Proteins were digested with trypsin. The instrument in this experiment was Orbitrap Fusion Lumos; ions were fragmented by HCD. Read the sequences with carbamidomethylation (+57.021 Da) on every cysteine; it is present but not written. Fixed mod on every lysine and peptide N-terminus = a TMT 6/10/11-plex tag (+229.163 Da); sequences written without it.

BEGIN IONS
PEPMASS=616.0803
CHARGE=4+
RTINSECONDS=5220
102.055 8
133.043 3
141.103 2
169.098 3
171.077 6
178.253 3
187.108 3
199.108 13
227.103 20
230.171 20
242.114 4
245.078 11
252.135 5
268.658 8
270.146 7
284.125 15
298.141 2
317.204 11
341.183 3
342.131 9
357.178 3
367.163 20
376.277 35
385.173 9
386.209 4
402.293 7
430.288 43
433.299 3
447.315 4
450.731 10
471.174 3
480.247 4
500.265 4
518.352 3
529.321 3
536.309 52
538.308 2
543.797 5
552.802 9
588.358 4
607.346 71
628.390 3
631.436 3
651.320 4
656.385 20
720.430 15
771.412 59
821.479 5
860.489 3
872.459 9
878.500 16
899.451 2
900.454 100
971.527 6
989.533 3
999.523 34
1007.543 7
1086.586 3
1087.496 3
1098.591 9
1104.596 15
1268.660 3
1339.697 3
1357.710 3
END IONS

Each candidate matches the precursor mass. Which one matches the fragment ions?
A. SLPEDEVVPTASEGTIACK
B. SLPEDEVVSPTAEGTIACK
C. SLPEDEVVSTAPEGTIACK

It's C: SLPEDEVVSTAPEGTIACK. For the b and y ions, the match counts are 15 for A, 15 for B and 18 for C.

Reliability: 0.99
Fragment matches: 900.454 is b(6), 607.346 is y(3), 771.412 is b(5), 536.309 is y(2), 430.288 is b(2), 376.277 is y(1), 999.523 is b(7), 656.385 is b(4), 227.103 is int(PE), 230.171 is intact tag, 878.500 is y(6), 1104.596 is y(8), 284.125 is int(PEG), 720.430 is y(4), 199.108 is int(PE-CO), 245.078 is int(ED), 317.204 is b(1), 552.802 is y(8)^2, 872.459 is a(6), 1098.591 is b(8), 385.173 is int(PEGT), 342.131 is int(PED), 268.658 is y(2)^2, 102.055 is imm E, 402.293 is a(2), 1007.543 is y(7), 270.146 is int(TAP), 971.527 is a(7), 821.479 is y(5), 252.135 is int(TAP-H2O), 543.797 is y(8)-H2O^2, 169.098 is int(AP), 628.390 is a(4), 357.178 is int(STAP), 1339.697 is b(11)-H2O, 471.174 is int(PEDE), 1086.586 is y(8)-H2O, 989.533 is y(7)-H2O, 1268.660 is b(10)-H2O, 187.108 is int(VS), 1357.710 is b(11), 133.043 is imm C(cam), 860.489 is y(6)-H2O, 141.103 is int(AP-CO), 298.141 is int(APE)